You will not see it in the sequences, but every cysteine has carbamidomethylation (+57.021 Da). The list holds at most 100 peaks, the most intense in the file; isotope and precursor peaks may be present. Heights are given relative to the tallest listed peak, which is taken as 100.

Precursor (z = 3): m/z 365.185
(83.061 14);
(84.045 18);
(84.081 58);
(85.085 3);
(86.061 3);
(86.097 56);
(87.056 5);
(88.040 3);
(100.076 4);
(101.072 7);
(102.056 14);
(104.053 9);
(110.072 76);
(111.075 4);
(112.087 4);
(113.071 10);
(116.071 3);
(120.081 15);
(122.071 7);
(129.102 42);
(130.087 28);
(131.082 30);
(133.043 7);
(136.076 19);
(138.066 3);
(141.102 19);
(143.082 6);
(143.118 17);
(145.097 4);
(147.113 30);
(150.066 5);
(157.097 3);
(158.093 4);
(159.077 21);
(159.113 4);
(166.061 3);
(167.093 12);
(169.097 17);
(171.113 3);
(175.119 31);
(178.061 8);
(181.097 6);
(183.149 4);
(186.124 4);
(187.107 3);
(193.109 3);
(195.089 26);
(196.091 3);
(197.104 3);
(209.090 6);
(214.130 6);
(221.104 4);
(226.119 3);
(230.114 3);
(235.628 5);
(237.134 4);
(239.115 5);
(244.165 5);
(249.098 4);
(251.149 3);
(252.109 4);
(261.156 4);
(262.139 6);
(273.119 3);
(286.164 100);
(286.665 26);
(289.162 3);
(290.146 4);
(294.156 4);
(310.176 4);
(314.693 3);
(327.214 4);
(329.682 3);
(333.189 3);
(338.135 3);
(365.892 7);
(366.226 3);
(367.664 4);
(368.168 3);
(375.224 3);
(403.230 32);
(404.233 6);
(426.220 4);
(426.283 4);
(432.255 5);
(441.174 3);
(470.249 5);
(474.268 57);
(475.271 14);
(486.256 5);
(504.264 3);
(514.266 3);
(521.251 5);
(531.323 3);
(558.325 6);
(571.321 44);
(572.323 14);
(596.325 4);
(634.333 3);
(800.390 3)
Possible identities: unknown
Measured neutral mass: 1092.533 Da

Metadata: The digest was prepared with trypsin. Fragmentation was carried out by HCD.